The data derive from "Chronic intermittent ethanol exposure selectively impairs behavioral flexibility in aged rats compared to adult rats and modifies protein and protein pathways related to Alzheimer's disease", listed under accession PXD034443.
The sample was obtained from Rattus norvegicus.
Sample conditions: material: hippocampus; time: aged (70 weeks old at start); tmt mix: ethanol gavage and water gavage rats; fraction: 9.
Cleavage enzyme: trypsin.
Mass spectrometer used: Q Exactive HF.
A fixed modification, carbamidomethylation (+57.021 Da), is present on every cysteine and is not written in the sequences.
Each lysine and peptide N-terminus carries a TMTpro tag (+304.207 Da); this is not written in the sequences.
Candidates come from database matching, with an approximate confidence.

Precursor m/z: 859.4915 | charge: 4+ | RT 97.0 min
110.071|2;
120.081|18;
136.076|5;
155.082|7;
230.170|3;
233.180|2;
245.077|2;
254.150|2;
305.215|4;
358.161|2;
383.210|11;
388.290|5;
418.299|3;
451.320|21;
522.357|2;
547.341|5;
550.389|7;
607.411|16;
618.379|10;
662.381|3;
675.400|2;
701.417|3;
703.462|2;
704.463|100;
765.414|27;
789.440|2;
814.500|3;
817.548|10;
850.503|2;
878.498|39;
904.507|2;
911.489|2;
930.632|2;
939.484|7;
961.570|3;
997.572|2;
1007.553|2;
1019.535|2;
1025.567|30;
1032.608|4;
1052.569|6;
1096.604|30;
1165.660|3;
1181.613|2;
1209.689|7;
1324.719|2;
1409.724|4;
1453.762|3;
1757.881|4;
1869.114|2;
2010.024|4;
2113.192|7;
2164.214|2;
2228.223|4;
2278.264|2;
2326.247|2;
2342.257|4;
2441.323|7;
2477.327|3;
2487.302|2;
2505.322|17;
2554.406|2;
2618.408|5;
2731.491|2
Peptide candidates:
1. LEAM(ox)LFAIDEINKDNYLLPGVK (99%)
Modified residues: oxidation on M4 | Calculated mass: 3433.9353 Da | Precursor mass error: +0.5 ppm | Matched intensity: 86% | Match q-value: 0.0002 | From protein: Metabotropic glutamate receptor 3 (Grm3, P31422) | Protein positions: 69-90 | Measured neutral mass: 3433.937 Da | Order not shown by the fragments: N12-K13
Assignments: 451.320 [y1], 550.389 [y2], 607.411 [y3], 704.463 [y4], 817.548 [y5], 930.632 [y6], 1869.114 [y11], 418.299 [b1], 547.341 [b2], 618.379 [b3], 765.414 [b4], 878.498 [b5], 1025.567 [b6], 1096.604 [b7], 1209.689 [b8], 1324.719 [b9], 1453.762 [b10], 2113.192 [b13], 2228.223 [b14], 2342.257 [b15], 2505.322 [b16], 2618.408 [b17], 2731.491 [b18], 701.417 [b4-64], 814.500 [b5-64], 961.570 [b6-64], 1007.553 [b6-18], 1032.608 [b7-64], 2164.214 [b14-64], 2278.264 [b15-64], 2441.323 [b16-64], 2487.302 [b16-18], 2554.406 [b17-64], 850.503 [a5], 997.572 [a6], 2477.327 [a16], 155.082 [PG internal], 245.077 [DE internal], 254.150 [PGV internal], 358.161 [IDE internal], 662.381 [NKD internal], 120.081 [F immonium], 136.076 [Y immonium], 305.215 [cleaved tag]